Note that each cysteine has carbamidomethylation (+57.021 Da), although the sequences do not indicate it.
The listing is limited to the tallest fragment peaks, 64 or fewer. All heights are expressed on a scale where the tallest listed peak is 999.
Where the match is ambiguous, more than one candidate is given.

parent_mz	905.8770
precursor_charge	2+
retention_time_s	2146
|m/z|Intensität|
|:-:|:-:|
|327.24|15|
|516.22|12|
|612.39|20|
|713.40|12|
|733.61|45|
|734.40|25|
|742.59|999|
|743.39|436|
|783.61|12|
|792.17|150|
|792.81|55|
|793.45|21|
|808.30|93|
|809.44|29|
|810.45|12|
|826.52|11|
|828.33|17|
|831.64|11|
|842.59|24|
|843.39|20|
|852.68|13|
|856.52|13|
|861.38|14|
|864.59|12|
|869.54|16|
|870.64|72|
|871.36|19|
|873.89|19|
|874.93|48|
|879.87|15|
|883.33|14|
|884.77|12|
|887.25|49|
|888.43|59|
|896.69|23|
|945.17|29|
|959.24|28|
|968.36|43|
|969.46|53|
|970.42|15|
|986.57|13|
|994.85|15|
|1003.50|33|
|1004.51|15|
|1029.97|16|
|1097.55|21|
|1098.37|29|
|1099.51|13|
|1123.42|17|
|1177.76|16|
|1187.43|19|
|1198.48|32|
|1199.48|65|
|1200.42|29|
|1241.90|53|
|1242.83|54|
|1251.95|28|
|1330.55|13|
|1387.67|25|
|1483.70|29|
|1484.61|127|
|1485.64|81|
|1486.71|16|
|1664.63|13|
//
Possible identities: no confident match
Precursor neutral mass: 1809.739 Da

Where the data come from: The sample analysed here came from Bacillus subtilis subsp. subtilis str. 168. Conditions of this sample: strain: 168 trp+; material: cells (intracellular proteins); extract: Lys-C digest; method: LTQ Orbitrap Elite, CID. Precursor fragmentation: CID. MS2 resolution: low (0.5 m/z tolerance).